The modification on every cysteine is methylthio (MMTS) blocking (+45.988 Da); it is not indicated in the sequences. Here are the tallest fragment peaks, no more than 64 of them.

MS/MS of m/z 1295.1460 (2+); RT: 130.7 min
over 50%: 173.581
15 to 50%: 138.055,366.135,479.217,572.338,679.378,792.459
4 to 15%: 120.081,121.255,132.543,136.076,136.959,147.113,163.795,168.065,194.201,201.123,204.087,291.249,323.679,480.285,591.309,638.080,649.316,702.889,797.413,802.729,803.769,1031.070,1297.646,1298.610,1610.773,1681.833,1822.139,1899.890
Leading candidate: LSYDIVAFAQNACQQVLAQLGYK (90%)
Molecular formula: C116H181N29O34S2; Precursor error: +0.3 ppm; Share of listed intensity explained: 27%; Cleavages seen: 6 of 22; Organism: Mus musculus; Observed mass: 2588.277 Da; Residues whose order the peaks leave open: L1-S2, Y3-D4, I5-V16, A18-Q19, L20-Y22
Matched peaks:
147.113  y1+
480.285  y4+
679.378  y6+
792.459  y7+
201.123  b2+
479.217  b4+
591.309  y5-NH3+
120.081  F immonium
136.076  Y immonium

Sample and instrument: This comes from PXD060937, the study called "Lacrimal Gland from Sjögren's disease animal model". The origin of the sample is Mus musculus. Recorded for this sample: material: lacrimal gland; strain: BALB/c; health: healthy control; time: 38 weeks of age; extract: urea lysate, S-Trap tryptic digest. Protein cleavage by trypsin. Data were collected with HCD fragmentation on Orbitrap Fusion ETD.